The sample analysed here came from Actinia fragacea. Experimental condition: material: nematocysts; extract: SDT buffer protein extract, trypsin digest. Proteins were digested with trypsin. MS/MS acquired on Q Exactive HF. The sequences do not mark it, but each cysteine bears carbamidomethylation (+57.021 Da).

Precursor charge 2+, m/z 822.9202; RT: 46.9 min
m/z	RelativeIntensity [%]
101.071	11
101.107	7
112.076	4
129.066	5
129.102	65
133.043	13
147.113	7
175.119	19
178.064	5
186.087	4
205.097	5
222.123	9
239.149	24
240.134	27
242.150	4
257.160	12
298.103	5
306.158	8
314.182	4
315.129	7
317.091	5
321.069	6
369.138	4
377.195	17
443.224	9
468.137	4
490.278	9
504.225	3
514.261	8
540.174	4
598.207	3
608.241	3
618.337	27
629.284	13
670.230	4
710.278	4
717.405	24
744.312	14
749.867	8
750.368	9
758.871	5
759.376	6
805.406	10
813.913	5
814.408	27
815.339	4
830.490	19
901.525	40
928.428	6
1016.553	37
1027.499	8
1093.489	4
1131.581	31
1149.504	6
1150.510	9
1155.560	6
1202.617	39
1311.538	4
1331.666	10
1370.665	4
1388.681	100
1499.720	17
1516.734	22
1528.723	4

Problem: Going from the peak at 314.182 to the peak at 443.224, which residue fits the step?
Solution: Difference 129.042, in line with glutamate (E) (residue mass 129.043).

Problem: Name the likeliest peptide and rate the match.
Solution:
1. KQGEADDALVQIAMR [very strong, 99%]

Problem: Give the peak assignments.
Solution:
y(1) +R 175.119
y(2) +M 306.158
y(3) +A 377.195
y(4) +I 490.278
y(5) +Q 618.337
y(6) +V 717.405
y(7) +L 830.490
y(8) +A 901.525
y(9) +D 1016.553
y(10) +D 1131.581
y(11) +A 1202.617
y(12) +E 1331.666
y(13) +G 1388.681
y(14) +Q 1516.734
y(14)++ 758.871
b(2) +KQ 257.160
b(3) +G 314.182
b(4) +E 443.224
b(5) +A 514.261
b(6) +D 629.284
b(7) +D 744.312
b(9) +AL 928.428
b(10) +V 1027.499
b(11) +Q 1155.560
y(13)-H2O 1370.665
y(14)-NH3 1499.720
y(14)-H2O++ 749.867
b(2)-H2O 239.149
b(2)-NH3 240.134
a(1) 101.107
parent-H2O++ 813.913
parent-NH3++ 814.408
QG internal 186.087
QI internal 242.150
QGE internal 315.129
imm(Q) 101.071
y(14)-H2O++ iso1 750.368
y(14)++ iso1 759.376

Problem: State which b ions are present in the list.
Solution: b2, b3, b4, b5, b6, b7, b9, b10 and b11.